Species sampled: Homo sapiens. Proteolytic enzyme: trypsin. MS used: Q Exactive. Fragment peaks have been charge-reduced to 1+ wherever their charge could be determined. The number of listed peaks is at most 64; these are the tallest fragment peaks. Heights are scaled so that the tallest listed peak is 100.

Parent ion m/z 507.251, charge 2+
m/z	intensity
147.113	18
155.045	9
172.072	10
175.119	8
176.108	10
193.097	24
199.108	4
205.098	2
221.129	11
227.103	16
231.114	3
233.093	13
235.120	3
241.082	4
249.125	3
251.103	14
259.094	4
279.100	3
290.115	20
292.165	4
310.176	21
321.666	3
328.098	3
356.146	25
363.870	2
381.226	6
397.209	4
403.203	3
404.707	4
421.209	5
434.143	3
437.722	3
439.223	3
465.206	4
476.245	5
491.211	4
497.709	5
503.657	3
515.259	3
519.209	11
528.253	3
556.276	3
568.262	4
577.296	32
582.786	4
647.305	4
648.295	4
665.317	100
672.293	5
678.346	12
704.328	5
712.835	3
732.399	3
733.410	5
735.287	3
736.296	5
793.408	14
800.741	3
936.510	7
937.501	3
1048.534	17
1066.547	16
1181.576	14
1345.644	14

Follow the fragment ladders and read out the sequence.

Precursor (2+) at m/z 507.251: neutral mass 1012.487 Da.

Take water plus a proton (19.018) as the start and read the y series from the C-terminus:
y1 147.113: +128.095 = K
y2 310.176: +163.063 = Y
y3 439.223: +129.047 = E
y4 568.262: +129.039 = E
y5 665.317: +97.055 = P
y6 793.408: +128.091 = K
What is left from the last y ion to MH+: 220.09 = a gap, perhaps G + Y

That gives <220.09>KPEEYK; these steps do not settle the rest.

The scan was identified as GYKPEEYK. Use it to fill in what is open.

Gap 220.09 -> GY (220.085)
The peptide's calculated mass is 1012.487 Da.

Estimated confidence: very high, 99%
Fragment assignments: 147.113 -> y1, 193.097 -> a2, 292.165 -> y2-H2O, 310.176 -> y2, 356.146 -> internal PEE, 397.209 -> y6²⁺, 421.209 -> y3-H2O, 439.223 -> y3, 519.209 -> internal PEEY, 568.262 -> y4, 647.305 -> y5-H2O, 648.295 -> y5-NH3, 665.317 -> y5, 704.328 -> b6, 793.408 -> y6